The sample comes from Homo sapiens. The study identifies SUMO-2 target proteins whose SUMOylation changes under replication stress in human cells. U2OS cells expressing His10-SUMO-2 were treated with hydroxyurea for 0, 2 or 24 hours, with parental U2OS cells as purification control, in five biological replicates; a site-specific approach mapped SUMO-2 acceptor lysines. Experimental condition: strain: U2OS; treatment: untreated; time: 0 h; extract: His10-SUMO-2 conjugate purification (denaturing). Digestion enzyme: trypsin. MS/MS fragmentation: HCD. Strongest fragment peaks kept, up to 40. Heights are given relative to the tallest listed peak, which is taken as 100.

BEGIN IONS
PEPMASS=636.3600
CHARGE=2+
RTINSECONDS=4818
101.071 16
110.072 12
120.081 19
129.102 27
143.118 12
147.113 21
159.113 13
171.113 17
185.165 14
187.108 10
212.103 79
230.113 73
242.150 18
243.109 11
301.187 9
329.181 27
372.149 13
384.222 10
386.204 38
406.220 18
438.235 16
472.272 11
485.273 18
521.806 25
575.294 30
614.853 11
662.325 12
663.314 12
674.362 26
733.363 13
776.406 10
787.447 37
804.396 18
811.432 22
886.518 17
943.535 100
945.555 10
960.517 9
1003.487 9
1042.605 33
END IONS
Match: (carb)-SVVGVLVHYQK
Reliability: 0.99
Modified residues: carbamylation on the N-terminus; Chemical formula: C58H94N16O16; Monoisotopic mass: 1270.7034 Da; Precursor error: +1.6 ppm; Share of listed intensity explained: 69%; Backbone bonds with an ion: 8 of 10; Organism: Homo sapiens; Precursor neutral mass: 1270.705 Da; Order not fixed by the main ion series: S1-V2, Y9-Q10
Annotated peaks: y1 = 147.11 | y3 = 438.24 | y4 = 575.29 | y5 = 674.36 | y6 = 787.45 | y7 = 886.52 | y8 = 943.54 | y8²⁺ = 472.27 | y9 = 1042.61 | y9²⁺ = 521.81 | b2 = 230.11 | b3 = 329.18 | b4 = 386.20 | b5 = 485.27 | y1-H2O = 129.10 | b2-H2O = 212.10 | a3 = 301.19 | Imm-Q = 101.07 | Imm-H = 110.07